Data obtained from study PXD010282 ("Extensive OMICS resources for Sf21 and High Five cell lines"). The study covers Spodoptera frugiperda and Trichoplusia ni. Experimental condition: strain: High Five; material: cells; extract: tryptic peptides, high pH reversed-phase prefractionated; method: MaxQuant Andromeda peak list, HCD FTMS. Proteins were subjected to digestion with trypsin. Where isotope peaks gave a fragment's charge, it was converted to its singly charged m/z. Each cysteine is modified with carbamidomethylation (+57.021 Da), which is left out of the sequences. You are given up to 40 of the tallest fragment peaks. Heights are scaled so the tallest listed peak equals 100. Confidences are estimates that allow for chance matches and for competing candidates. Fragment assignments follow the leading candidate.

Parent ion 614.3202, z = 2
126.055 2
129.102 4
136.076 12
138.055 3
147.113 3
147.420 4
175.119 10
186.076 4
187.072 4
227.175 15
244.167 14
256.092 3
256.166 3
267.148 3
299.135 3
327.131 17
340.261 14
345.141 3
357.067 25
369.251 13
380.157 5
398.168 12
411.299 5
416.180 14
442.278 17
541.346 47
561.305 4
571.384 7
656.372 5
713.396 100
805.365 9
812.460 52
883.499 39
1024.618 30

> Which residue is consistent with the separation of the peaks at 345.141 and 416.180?
Observed difference: 71.039. Matching residue: alanine (A). Residue mass: 71.037.

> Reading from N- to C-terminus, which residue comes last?
Arginine (R)

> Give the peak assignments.
  713.396 y7
  812.460 y8
  541.346 y5
  883.499 y9
  442.278 y4
  327.131 b4-H2O
  416.180 b5
  398.168 b5-H2O
  175.119 y1
  656.372 y6
  187.072 b2
  345.141 b4

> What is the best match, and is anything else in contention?
  ADGTAVGDVPGLR [99%]